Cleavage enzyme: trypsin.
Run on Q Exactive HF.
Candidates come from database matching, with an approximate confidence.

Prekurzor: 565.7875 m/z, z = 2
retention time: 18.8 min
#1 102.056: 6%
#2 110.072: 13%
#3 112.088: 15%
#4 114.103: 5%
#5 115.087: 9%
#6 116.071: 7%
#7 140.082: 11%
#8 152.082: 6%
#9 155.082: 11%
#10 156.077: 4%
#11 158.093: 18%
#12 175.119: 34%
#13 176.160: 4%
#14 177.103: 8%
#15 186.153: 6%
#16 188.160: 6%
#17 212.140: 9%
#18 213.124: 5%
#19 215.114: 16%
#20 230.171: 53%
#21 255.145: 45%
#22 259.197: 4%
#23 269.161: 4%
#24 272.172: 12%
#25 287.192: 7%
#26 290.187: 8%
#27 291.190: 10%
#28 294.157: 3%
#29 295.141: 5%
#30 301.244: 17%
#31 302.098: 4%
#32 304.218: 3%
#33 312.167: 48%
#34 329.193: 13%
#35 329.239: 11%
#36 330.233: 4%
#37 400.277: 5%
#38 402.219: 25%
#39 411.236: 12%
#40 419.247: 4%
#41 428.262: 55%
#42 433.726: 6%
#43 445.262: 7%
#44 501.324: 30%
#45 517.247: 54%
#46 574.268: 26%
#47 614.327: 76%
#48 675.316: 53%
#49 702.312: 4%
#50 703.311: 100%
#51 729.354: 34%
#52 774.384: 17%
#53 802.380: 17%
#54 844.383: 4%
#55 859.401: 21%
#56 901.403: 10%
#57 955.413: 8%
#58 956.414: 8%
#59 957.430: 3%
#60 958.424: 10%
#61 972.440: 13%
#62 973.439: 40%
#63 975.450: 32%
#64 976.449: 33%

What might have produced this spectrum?
[+229.1629]-GDDGEVGPR
Estimated confidence: 0.99

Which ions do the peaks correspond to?
* 703.311 = b(5)
* 614.327 = y(6)
* 428.262 = y(4)
* 517.247 = b(3)
* 230.171 = intact tag
* 675.316 = a(5)
* 312.167 = y(3)-NH3
* 255.145 = y(2)-NH3
* 729.354 = y(7)
* 175.119 = y(1)
* 574.268 = b(4)
* 402.219 = b(2)
* 859.401 = b(7)
* 158.093 = y(1)-NH3
* 802.380 = b(6)
* 774.384 = a(6)
* 112.088 = immonium R-NH3
* 329.193 = y(3)
* 411.236 = y(4)-NH3
* 272.172 = y(2)
* 155.082 = int GP
* 287.192 = b(1)
* 102.056 = immonium E
* 302.098 = int DGE
* 844.383 = y(8)
* 259.197 = a(1)

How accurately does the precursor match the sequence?
Calculated m/z: 565.7856; error: +3.4 ppm.